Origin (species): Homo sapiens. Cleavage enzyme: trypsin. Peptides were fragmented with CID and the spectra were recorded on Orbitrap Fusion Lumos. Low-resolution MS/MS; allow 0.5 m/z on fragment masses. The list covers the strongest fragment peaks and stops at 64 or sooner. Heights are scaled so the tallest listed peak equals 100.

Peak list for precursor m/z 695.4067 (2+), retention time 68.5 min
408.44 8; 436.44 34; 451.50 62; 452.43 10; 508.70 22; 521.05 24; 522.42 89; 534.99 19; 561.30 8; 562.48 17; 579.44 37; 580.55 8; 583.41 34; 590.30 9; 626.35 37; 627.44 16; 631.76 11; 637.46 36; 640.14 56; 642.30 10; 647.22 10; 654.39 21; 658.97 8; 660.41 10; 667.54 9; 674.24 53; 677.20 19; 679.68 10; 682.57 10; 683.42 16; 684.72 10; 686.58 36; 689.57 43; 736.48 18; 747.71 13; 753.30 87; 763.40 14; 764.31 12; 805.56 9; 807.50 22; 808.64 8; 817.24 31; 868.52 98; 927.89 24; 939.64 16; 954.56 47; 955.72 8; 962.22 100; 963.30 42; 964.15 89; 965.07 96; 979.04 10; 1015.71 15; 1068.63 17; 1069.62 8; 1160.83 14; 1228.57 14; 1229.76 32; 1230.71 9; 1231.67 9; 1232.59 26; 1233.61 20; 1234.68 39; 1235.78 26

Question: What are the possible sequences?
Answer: [+304.2071]-MFAVDAK[+304.2071] (confidence 99%)

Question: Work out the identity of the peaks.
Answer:
408.44  a1
436.44  b1
451.50  y1
452.43  y1 iso1
522.42  y2
583.41  b2
626.35  a3
637.46  y3
654.39  b3
686.58  precursor-H2O^2
736.48  y4
807.50  y5
808.64  y5 iso1
868.52  b5
939.64  b6
954.56  y6
955.72  y6 iso1

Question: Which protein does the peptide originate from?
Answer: Elongation factor-like GTPase 1 (EFL1, Q7Z2Z2), residues 417 to 423.

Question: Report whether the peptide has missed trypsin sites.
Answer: Zero missed sites.

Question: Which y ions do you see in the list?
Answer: y1, y2, y3, y4, y5 and y6.